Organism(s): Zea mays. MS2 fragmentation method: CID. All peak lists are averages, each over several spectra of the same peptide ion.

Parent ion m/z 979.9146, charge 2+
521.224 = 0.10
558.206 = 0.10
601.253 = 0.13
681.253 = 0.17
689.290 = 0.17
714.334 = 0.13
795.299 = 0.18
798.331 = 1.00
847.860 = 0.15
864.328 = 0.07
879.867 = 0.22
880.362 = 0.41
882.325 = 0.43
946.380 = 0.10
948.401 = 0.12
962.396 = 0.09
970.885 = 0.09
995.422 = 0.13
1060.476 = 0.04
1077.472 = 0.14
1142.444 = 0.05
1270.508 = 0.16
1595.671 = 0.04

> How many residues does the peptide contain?
Residues: 17.

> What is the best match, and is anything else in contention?
EAYPDIQM(ox)ISNC(cam)DGSSR
ID confidence: 0.99

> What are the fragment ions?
{"521.224": "y_5", "558.206": "b_5-H2O", "601.253": "internal-PDIQM(ox)", "681.253": "y_6", "689.290": "b_6", "714.334": "internal-PDIQM(ox)I", "795.299": "y_7", "798.331": "y_14++", "847.860": "y_15-CH4SO++", "864.328": "y_8-H2O", "879.867": "y_15++", "880.362": "y_15++ M+1", "882.325": "y_8", "946.380": "b_8-H2O", "970.885": "parent-H2O++", "995.422": "y_9", "1060.476": "b_9-NH3", "1077.472": "b_9", "1142.444": "y_10", "1270.508": "y_11", "1595.671": "y_14"}

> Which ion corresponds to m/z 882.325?
The peak at m/z 882.325 belongs to y_8, i.e. the last 8 residues (SNCDGSSR), charge 1+.

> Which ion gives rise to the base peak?
At m/z 798.331 the ion is y_14++, which denotes the last 14 residues (PDIQMISNCDGSSR), charge 2+.

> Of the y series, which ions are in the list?
y5, y6, y7, y8, y9, y10, y11, y14 and y15.